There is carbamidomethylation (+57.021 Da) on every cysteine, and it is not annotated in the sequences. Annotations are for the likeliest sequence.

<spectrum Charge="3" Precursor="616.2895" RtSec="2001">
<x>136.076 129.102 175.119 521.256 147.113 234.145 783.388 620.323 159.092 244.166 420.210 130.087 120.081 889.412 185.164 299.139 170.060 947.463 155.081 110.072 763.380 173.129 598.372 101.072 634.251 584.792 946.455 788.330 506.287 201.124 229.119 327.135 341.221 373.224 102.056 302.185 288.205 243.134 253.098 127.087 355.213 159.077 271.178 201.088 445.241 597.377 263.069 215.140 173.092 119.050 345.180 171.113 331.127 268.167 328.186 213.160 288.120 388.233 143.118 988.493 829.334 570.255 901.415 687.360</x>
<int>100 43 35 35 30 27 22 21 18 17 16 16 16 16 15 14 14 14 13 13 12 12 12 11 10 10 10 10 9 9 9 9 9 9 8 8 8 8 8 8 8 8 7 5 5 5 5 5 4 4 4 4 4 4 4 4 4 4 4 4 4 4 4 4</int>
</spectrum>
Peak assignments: imm Q at 101.072; imm E at 102.056; y1-18 at 129.102; y1-17 at 130.087; imm Y at 136.076; y1 at 147.113; y3-18^2 at 173.092; y2 at 234.145; b2 at 263.069; internal PGI at 268.167; internal TGE at 288.120; y3-18 at 345.180; y4 at 420.210; y5 at 521.256; b5-64 at 570.255; y6 at 620.323; b5 at 634.251; y7 at 783.388; b7 at 788.330; b8 at 901.415; y8 at 946.455
Suggested sequence: M(ox)DDKQPGIYYVTGESK, 0.99
Formula: C80H123N19O29S; Calculated monoisotopic mass: 1845.8455 Da; Precursor mass error: +0.6 ppm; Backbone bonds with an ion: 10 of 15; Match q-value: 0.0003; From protein: Heat shock protein 90 (Q5DK78); Location: 438-453; Precursor neutral mass: 1845.847 Da

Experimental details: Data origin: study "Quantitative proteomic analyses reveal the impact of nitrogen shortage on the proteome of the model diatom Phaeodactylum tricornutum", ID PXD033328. The biological source of the sample is Phaeodactylum tricornutum. Sample details: strain: Pt1 CCMP2561; material: cells; time: 7 days. Digestion protease: trypsin. Precursors were fragmented using HCD; instrument: Q Exactive HF.